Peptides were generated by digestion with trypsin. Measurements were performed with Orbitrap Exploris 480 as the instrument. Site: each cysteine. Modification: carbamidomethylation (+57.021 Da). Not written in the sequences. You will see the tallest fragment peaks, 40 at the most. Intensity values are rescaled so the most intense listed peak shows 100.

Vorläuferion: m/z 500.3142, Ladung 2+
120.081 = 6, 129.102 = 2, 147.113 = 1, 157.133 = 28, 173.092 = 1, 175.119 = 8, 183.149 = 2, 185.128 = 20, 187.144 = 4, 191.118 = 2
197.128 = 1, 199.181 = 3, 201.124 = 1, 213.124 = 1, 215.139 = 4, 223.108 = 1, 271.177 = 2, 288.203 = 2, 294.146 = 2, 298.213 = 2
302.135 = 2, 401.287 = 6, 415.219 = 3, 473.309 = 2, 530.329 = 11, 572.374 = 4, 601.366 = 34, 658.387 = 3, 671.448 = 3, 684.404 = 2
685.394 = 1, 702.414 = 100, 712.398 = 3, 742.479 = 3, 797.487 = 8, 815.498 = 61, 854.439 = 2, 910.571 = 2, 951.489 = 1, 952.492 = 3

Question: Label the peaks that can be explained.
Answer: 175.119: y1, 288.203: y2, 401.287: y3, 530.329: y4, 601.366: y5, 702.414: y6, 815.498: y7, 185.128: b2, 298.213: b3, 271.177: y2-17, 684.404: y6-18, 685.394: y6-17, 797.487: y7-18, 910.571: y8-18, 157.133: a2, 173.092: internal TA, 187.144: internal IT-28, 197.128: internal IT-18, 215.139: internal IT, 302.135: internal TAE, 415.219: internal ITAE

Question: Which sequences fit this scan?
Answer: ALITAELLR
Confidence: 99%

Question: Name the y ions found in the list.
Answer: y1, y2, y3, y4, y5, y6 and y7.